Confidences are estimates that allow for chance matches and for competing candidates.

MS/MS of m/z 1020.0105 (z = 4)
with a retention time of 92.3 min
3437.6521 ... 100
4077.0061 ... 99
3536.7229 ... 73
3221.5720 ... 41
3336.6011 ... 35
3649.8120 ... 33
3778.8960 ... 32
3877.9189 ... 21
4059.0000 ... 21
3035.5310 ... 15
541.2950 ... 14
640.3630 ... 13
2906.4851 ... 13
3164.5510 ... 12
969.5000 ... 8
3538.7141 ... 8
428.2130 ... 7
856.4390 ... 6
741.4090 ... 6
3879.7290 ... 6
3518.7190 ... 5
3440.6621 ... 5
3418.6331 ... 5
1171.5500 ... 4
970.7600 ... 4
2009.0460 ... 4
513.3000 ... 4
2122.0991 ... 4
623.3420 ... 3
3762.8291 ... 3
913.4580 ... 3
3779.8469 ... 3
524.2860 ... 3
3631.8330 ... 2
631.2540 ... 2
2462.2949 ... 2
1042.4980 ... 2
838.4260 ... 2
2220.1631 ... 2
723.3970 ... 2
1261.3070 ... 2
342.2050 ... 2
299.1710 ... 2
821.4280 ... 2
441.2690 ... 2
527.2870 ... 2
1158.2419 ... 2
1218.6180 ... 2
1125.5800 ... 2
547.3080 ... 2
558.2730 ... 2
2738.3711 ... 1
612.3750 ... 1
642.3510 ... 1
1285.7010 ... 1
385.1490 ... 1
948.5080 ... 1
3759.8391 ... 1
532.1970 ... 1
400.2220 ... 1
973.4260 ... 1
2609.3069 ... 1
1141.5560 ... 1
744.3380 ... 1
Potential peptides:
1) AQVEIVTDGEEPAEM(+15.99)IQVLGPKPALKEGNPEEDLTADK	90%
Modifications: oxidation on M15; Share of listed intensity explained: 87%; Bonds covered: 16 of 37; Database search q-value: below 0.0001; From protein: Macrophage-capping protein (CAPG, P40121); Species: Homo sapiens; Observed mass: 4076.013 Da; Residues the ladder does not order: A1-Q2, P12-A13, I16-V18, G20-D33, L34-K38
Fragment annotation:
3437.6521 ... 100 <y32>
4077.0061 ... 99 <p>
3536.7229 ... 73 <y33>
3221.5720 ... 41 <y30>
3336.6011 ... 35 <y31>
3649.8120 ... 33 <y34>
3778.8960 ... 32 <y35>
3877.9189 ... 21 <y36>
4059.0000 ... 21 <none>
3035.5310 ... 15 <y28>
541.2950 ... 14 <b5>
640.3630 ... 13 <b6>
2906.4851 ... 13 <y27>
3164.5510 ... 12 <y29>
969.5000 ... 8 <y27 3+>
3538.7141 ... 8 <none>
428.2130 ... 7 <b4>
856.4390 ... 6 <b8>
741.4090 ... 6 <b7>
3879.7290 ... 6 <none>
3518.7190 ... 5 <y33-H2O>
3440.6621 ... 5 <none>
3418.6331 ... 5 <none>
1171.5500 ... 4 <b11>
970.7600 ... 4 <none>
2009.0460 ... 4 <y19>
513.3000 ... 4 <a5>
2122.0991 ... 4 <y20>
623.3420 ... 3 <b6-NH3>
3762.8291 ... 3 <none>
913.4580 ... 3 <b9>
3779.8469 ... 3 <none>
524.2860 ... 3 <none>
3631.8330 ... 2 <y34-H2O>
631.2540 ... 2 <none>
2462.2949 ... 2 <y23>
1042.4980 ... 2 <b10>
838.4260 ... 2 <b8-H2O>
2220.1631 ... 2 <none>
723.3970 ... 2 <b7-H2O>
1261.3070 ... 2 <none>
342.2050 ... 2 <none>
299.1710 ... 2 <b3>
821.4280 ... 2 <y23 3+>
441.2690 ... 2 <VEIV internal>
527.2870 ... 2 <none>
1158.2419 ... 2 <none>
1218.6180 ... 2 <none>
1125.5800 ... 2 <none>
547.3080 ... 2 <y5>
558.2730 ... 2 <none>
2738.3711 ... 1 <y25>
612.3750 ... 1 <none>
642.3510 ... 1 <none>
1285.7010 ... 1 <none>
385.1490 ... 1 <none>
948.5080 ... 1 <none>
3759.8391 ... 1 <none>
532.1970 ... 1 <none>
400.2220 ... 1 <none>
973.4260 ... 1 <none>
2609.3069 ... 1 <y24>
1141.5560 ... 1 <none>
744.3380 ... 1 <none>

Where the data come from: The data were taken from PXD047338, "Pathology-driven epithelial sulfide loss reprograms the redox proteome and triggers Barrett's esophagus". In terms of species, the sample is from Homo sapiens. Recorded for this sample: material: esophageal biopsy. Protein digestion was performed with trypsin. Instrument | timsTOF Pro 2.